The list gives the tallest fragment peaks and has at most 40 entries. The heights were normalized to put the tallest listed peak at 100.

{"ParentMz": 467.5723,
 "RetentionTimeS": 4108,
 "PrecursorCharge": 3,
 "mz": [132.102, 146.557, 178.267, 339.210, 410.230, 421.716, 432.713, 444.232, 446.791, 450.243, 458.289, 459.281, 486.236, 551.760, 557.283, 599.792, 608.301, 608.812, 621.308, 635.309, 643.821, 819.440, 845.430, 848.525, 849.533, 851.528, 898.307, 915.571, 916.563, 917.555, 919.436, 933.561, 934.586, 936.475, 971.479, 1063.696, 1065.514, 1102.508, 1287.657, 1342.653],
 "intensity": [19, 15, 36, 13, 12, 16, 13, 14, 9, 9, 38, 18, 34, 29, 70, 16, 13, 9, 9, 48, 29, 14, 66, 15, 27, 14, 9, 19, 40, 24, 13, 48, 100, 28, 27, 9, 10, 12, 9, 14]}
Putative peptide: YRYGREEMLAL
Match confidence: 99%
Lower-ranked matches: none found
Modified residues: none
Precursor error: +2.3 ppm
Intensity explained: 40%
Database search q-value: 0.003
Labelled peaks: 132.102: y1, 421.716: c6^2, 486.236: c7^2, 551.760: c8^2, 557.283: c4, 599.792: b9^2, 608.301: c9^2, 635.309: b10^2, 643.821: c10^2, 845.430: z7, 971.479: c7, 1065.514: z9, 1102.508: c8

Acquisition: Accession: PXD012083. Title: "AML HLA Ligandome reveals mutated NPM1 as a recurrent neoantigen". The biological material was derived from Homo sapiens. Recorded for this sample: clinical group: acute myeloid leukemia; extract: HLA-bound peptides (immunoprecipitation). Keep in mind that nobody digested this sample with a protease before measuring it. Fragmentation: EThcD.